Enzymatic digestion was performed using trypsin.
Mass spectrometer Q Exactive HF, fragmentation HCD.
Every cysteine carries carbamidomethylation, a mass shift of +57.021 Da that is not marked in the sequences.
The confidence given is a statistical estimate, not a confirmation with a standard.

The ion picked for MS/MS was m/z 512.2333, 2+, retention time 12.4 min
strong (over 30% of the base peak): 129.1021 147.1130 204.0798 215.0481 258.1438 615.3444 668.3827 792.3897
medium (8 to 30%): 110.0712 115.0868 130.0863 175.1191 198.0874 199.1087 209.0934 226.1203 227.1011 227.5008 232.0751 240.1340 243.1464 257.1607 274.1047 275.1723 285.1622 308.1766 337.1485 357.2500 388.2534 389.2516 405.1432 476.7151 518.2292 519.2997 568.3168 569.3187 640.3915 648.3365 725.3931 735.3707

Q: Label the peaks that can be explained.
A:
- 129.1021: y1-H2O
- 130.0863: y1-NH3
- 147.1130: y1
- 204.0798: a2
- 232.0751: b2
- 257.1607: y2-H2O
- 258.1438: y2-NH3
- 274.1047: int GSE
- 275.1723: y2
- 388.2534: y3
- 405.1432: int GSEM
- 476.7151: y8++
- 519.2997: y4
- 648.3365: y5
- 735.3707: y6
- 792.3897: y7

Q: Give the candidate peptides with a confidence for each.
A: ACGSEMLQK
Reliability: 99%
Close rivals: none in contention

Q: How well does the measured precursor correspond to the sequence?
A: -0.4 ppm, based on a calculated m/z of 512.2335.

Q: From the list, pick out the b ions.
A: b2.